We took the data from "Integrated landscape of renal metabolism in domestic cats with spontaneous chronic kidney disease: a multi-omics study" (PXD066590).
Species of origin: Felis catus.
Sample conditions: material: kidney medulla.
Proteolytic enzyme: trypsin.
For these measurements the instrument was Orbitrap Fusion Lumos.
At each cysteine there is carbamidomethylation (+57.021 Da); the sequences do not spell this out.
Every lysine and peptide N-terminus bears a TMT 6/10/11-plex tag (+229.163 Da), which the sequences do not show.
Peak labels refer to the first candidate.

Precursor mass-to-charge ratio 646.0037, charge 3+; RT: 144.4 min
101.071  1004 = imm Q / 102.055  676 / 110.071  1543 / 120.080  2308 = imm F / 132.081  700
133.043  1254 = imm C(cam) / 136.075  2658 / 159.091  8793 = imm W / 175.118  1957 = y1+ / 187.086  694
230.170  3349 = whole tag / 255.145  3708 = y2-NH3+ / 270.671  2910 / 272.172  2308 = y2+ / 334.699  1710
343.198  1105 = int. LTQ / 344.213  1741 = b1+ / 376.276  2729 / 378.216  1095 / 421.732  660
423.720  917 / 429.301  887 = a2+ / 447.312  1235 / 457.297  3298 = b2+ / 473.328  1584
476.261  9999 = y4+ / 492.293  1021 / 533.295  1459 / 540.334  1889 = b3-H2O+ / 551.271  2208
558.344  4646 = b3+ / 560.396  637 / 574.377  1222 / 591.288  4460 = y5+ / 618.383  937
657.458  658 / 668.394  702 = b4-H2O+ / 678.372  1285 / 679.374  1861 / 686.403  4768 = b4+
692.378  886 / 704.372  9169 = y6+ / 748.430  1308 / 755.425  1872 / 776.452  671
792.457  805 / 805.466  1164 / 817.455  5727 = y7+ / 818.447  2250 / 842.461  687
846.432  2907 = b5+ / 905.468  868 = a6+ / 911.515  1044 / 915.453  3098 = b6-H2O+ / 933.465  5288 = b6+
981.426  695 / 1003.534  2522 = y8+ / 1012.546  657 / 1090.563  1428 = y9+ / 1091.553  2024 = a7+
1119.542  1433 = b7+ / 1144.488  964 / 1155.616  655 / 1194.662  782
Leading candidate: NLTQCSWLLDGFPR [99%]
Modifications: only the fixed ones; Molecular formula: C84[13C]4H135N22[15N]O24S; Theoretical neutral mass: 1934.9876 Da; Precursor error: +0.9 ppm; Matched intensity: 67%; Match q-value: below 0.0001; Taxon: Felis catus; Order not shown by the fragments: G11-F12